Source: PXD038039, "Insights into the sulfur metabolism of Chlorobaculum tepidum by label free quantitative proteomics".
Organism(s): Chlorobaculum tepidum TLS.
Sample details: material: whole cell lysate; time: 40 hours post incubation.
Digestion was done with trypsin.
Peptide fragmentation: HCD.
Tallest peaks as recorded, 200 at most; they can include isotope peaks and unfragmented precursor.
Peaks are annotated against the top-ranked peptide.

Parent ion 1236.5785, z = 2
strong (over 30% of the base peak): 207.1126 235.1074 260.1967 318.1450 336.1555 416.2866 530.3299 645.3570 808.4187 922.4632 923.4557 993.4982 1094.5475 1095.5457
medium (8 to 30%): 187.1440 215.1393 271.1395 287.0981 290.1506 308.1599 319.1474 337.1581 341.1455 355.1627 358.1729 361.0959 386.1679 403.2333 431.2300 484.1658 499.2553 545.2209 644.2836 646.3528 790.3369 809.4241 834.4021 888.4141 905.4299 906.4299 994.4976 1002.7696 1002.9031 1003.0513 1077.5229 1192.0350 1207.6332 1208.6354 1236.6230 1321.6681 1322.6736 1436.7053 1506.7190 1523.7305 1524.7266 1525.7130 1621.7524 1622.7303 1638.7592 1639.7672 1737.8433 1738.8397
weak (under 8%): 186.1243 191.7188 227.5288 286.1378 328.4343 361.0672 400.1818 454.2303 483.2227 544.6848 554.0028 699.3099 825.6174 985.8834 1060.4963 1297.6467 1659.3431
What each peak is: y2+ +LK 260.1967; y4+ +GV 416.2866; y5+ +N 530.3299; y6+ +D 645.3570; y7+ +Y 808.4187; y8+ +N 922.4632; y9+ +A 993.4982; y10+ +T 1094.5475; y11+ +I 1207.6332; y12+ +N 1321.6681; y13+ +D 1436.7053; y14+ +S 1523.7305; y15+ +D 1638.7592; y16+ +V 1737.8433; b2+ +SF 235.1074; b3+ +T 336.1555; b8+ 834.4021; y8-NH3+ 905.4299; y10-NH3+ 1077.5229; y14-NH3+ 1506.7190; y20-NH3++ 1060.4963; b3-H2O+ 318.1450; b4-H2O+ 431.2300; a2+ 207.1126; a3+ 308.1599; int(TI-CO) 187.1440; int(TI) 215.1393; int(NGV) 271.1395; int(IGD) 286.1378; int(GDN) 287.0981; int(GDNV) 386.1679; int(IGDN) 400.1818; b3-H2O+ isotope 319.1474; b3+ isotope 337.1581; y7+ isotope 809.4241; y8-NH3+ isotope 906.4299; y9+ isotope 994.4976; y10+ isotope 1095.5457; y11+ isotope 1208.6354; y12+ isotope 1322.6736; y14+ isotope 1524.7266; y15+ isotope 1639.7672; y16+ isotope 1738.8397
Call: SFTIGDNVDSDNITANYDNGVLK
Confidence: 99%
Chemical formula: C105H162N28O41
Theoretical neutral mass: 2471.1452 Da
Protein's organism: Chlorobaculum tepidum
Stretches of unproven order: S1-F2, I4-N7, G20-V21, L22-K23